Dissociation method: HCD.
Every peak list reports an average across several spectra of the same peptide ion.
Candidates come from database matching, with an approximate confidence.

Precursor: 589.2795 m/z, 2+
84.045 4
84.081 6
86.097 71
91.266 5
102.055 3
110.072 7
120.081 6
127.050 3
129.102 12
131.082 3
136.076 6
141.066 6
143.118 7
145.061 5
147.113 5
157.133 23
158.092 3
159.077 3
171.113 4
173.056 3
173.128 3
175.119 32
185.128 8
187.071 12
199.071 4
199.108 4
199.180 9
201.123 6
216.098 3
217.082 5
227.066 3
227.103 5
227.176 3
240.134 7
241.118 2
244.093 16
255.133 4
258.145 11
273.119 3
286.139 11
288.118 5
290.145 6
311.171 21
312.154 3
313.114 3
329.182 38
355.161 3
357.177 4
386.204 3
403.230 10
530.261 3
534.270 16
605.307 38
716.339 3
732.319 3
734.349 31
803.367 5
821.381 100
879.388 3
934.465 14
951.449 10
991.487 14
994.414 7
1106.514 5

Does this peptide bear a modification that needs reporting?
Yes. On the peptide: deamidation on N2.

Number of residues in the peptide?
11 residues.

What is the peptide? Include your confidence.
AN(+0.98)GLSEAMLDR, 99%

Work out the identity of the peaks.
Imm-E-H2O (84.05); Imm-L/I (86.10); Imm-E (102.06); internal GL-CO (143.12); internal N(+0.98)G-CO (145.06); y1-NH3 (158.09); a2 (159.08); internal GL (171.11); internal N(+0.98)G (173.06); internal LS-CO (173.13); y1 (175.12); b2 (187.07); internal SE-H2O (199.07); internal LS (201.12); a3 (216.10); internal SE (217.08); b3-NH3 (227.07); internal GLS-H2O (240.13); b3 (244.09); internal GLS (258.15); y2-NH3 (273.12); internal N(+0.98)GL (286.14); internal SEA (288.12); y2 (290.15); a4 (329.18); b4 (357.18); y3-NH3 (386.20); y3 (403.23); y4 (534.27); y5 (605.31); y6-H2O (716.34); y6 (734.35); y7-H2O (803.37); y7 (821.38); y8 (934.47); y9 (991.49); y10 (1106.51)

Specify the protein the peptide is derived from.
Gamma-glutamyl phosphate reductase (proA, P07004), residues 55 to 65.

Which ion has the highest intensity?
That's y7 at m/z 821.381, in other words the last 7 residues (SEAMLDR), charge 1+.

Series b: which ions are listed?
b2, b3 and b4.

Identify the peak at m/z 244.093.
m/z: 244.093 | Ion: b3 | Description: the first 3 residues (ANG), charge 1+